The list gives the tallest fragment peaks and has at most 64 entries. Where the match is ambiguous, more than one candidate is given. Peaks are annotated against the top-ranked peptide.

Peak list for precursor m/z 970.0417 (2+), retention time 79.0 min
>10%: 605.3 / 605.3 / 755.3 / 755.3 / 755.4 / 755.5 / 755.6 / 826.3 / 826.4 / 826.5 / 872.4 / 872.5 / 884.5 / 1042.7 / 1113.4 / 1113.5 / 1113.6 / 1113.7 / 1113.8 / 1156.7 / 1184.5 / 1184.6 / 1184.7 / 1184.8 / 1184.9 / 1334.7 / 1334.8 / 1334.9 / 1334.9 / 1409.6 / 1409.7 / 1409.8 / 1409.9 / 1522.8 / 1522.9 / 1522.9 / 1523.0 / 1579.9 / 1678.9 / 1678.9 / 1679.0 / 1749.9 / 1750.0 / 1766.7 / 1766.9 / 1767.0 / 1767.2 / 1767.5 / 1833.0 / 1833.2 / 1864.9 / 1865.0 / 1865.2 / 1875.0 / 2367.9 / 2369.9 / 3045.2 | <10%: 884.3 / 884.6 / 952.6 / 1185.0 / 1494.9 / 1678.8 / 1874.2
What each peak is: 605.3: b4, 755.4: y7, 826.4: y8, 872.4: b7, 884.5: y17++, 1042.7: b9, 1113.6: b10, 1156.7: a11, 1184.7: b11, 1334.9: y14, 1409.8: b13, 1494.9: a14, 1522.9: b14, 1579.9: b15, 1678.9: b16, 1750.0: y17-NH3, 1767.0: y17
Proposed peptide: [+57.0215]-DYLRPAVGLAAPQIGVNK
Match probability: 65%
Close rivals: D[+57.0215]YLRPAVGLAAPQIGVNK 20%
Same sequence; the site is what is uncertain.
From protein: Peptide deformylase (def, A0AAE2JTC8)
Location: 69-86
Neutral mass: 1938.069 Da

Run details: Organisms in this study: Mycoplasmoides genitalium G37 and Mycoplasma mycoides subsp. capri str. GM12. The study tests whether the surface protein hexosylation system, which uses hexoses cleaved from exogenous oligosaccharides, is conserved in minimal-genome mycoplasmas, including the synthetic minimal bacterium JCVI-Syn3A. Membrane-enriched proteins were digested and analysed by LC-MS/MS to find hexosylated peptides and sites. The sample: strain: JCVI-Syn3A; material: membrane-enriched cell fraction; genotype: synthetic minimal genome; medium: SP4 medium with 3 mg/mL maltose; time: stationary phase; extract: trypsin/Lys-C digest, C18 cleanup. The protein sample was treated with trypsin for digestion. For these measurements the instrument was LTQ Orbitrap Velos Pro. Expect fragment mass errors of up to 0.5 m/z.